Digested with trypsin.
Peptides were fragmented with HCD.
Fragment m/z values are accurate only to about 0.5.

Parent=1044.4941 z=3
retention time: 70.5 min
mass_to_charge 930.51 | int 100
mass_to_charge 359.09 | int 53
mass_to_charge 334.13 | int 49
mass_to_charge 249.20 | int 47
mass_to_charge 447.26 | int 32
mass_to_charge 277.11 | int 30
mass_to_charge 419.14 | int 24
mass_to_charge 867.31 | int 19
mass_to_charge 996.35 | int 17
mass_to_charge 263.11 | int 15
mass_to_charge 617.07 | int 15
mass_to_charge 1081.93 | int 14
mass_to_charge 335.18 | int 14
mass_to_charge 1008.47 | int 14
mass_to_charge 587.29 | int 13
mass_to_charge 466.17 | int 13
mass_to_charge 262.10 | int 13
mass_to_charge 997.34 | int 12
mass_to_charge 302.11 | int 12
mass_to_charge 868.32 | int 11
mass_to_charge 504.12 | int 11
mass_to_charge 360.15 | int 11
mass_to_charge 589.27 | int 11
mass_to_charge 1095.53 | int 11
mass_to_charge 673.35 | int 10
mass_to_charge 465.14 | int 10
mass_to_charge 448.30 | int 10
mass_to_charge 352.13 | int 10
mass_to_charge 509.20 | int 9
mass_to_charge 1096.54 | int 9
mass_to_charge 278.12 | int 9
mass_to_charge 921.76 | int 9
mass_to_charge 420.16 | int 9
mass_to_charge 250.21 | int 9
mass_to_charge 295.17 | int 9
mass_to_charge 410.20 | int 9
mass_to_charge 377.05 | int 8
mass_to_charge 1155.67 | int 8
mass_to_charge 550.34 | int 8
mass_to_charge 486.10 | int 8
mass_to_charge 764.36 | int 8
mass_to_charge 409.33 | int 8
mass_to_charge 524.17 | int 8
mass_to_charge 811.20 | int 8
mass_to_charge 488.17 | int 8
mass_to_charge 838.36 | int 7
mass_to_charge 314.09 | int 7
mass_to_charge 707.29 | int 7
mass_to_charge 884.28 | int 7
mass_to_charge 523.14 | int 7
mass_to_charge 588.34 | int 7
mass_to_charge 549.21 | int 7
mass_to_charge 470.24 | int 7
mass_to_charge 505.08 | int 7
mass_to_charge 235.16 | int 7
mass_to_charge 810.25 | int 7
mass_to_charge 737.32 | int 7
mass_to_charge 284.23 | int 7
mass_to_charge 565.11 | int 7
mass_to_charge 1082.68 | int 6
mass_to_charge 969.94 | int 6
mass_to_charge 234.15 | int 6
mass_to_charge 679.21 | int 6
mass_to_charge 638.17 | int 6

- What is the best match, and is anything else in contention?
  YIGIMMNFFGVPSFDGIFVEGHNAEPDK
Est. probability: 0.99

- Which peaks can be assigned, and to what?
  m/z 262.10: y(2)+
m/z 359.09: y(3)+
m/z 488.17: y(4)+
m/z 673.35: y(6)+
m/z 810.25: y(7)+
m/z 867.31: y(8)+
m/z 996.35: y(9)+
m/z 1095.53: y(10)+
m/z 764.36: y(14)++
m/z 838.36: y(15)++
m/z 1008.47: y(19)++
m/z 1081.93: y(20)++
m/z 277.11: b(2)+
m/z 334.13: b(3)+
m/z 447.26: b(4)+
m/z 470.24: y(4)-H2O+
m/z 249.20: a(2)+
m/z 360.15: y(3)+ isotope
m/z 448.30: b(4)+ isotope
m/z 868.32: y(8)+ isotope
m/z 997.34: y(9)+ isotope
m/z 1096.54: y(10)+ isotope